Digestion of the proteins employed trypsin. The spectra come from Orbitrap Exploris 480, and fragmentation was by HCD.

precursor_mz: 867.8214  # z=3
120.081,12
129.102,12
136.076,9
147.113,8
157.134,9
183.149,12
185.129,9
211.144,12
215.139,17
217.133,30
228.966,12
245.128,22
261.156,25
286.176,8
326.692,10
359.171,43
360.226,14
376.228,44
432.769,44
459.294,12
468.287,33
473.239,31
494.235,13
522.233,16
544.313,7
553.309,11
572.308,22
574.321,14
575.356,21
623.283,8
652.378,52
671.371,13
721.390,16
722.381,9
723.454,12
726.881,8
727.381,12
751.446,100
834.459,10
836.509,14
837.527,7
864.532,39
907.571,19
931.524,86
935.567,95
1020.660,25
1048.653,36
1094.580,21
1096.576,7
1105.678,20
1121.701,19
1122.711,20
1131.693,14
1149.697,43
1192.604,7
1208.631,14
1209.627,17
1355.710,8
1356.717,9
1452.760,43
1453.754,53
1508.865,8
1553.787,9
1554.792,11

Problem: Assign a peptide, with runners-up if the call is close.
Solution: REPLGVVLAITPFNYPLFDVVNK [high, 99%]

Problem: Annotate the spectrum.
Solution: imm F at 120.081 | y(1)-H2O at 129.102 | imm Y at 136.076 | y(1) at 147.113 | int. LA-CO at 157.134 | int. PL-CO at 183.149 | int. LA at 185.129 | int. PL at 211.144 | int. IT at 215.139 | int. PF-CO at 217.133 | int. PF at 245.128 | y(2) at 261.156 | int. AIT at 286.176 | b(6)²⁺ at 326.692 | int. PFN at 359.171 | y(3) at 360.226 | b(7)²⁺ at 376.228 | b(8)²⁺ at 432.769 | y(4) at 459.294 | b(9)²⁺ at 468.287 | int. PLFD at 473.239 | int. PFNY at 522.233 | b(5) at 553.309 | int. PLFDV at 572.308 | y(5) at 574.321 | b(11)²⁺ at 575.356 | b(6) at 652.378 | y(6) at 721.390 | a(7) at 723.454 | y(12)²⁺ at 726.881 | y(12)²⁺ M+1 at 727.381 | b(7) at 751.446 | b(8) at 864.532 | a(9) at 907.571 | y(8) at 931.524 | b(9) at 935.567 | a(10) at 1020.660 | b(10) at 1048.653 | y(9) at 1094.580 | a(11) at 1121.701 | a(11) M+1 at 1122.711 | b(11)-H2O at 1131.693 | b(11) at 1149.697 | y(10) at 1208.631 | y(10) M+1 at 1209.627 | y(11) at 1355.710 | y(11) M+1 at 1356.717 | y(12) at 1452.760 | y(12) M+1 at 1453.754 | y(13) at 1553.787 | y(13) M+1 at 1554.792

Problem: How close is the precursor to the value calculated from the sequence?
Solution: The error is +2.2 ppm relative to the theoretical m/z of 867.8195.

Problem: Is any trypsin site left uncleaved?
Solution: 1, namely after R1.